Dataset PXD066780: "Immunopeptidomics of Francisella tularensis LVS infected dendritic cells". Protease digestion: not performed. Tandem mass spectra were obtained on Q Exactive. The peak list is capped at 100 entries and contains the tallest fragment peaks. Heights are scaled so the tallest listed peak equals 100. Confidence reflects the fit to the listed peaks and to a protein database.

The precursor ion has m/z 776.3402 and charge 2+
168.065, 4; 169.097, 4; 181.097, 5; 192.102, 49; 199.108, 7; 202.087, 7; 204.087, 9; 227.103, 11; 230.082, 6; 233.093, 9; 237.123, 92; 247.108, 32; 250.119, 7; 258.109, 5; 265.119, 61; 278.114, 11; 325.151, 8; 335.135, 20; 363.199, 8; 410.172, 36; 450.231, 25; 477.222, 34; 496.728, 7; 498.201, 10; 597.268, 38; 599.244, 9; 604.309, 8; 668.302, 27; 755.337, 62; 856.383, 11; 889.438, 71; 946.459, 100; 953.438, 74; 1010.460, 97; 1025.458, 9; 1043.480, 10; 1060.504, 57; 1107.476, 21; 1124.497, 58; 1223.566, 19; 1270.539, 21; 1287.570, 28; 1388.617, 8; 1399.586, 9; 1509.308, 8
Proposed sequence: YTYNGPTSAM(ox)SSRT - 99%
Modified residues: oxidation on M10; Formula: C64H98N18O25S; Calculated mass: 1550.6671 Da; Precursor error: -0.8 ppm; Matched intensity: 87%; Backbone bonds with an ion: 11 of 13; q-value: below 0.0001; Residues the ladder does not order: S12-T14
Fragment matches: 363.199 is y3; 450.231 is y4; 597.268 is y5; 668.302 is y6; 755.337 is y7; 856.383 is y8; 953.438 is y9; 477.222 is y9^2+; 1010.460 is y10; 1124.497 is y11; 1287.570 is y12; 1388.617 is y13; 265.119 is b2; 599.244 is b5; 604.309 is y6-CH4SO; 889.438 is y9-CH4SO; 946.459 is y10-CH4SO; 496.728 is y10-H2O^2+; 1060.504 is y11-CH4SO; 1107.476 is y11-NH3; 1223.566 is y12-CH4SO; 1270.539 is y12-NH3; 247.108 is b2-H2O; 410.172 is b3-H2O; 237.123 is a2; 181.097 is internal PT-H2O; 199.108 is internal PT; 250.119 is internal YN-CO; 278.114 is internal YN; 335.135 is internal YNG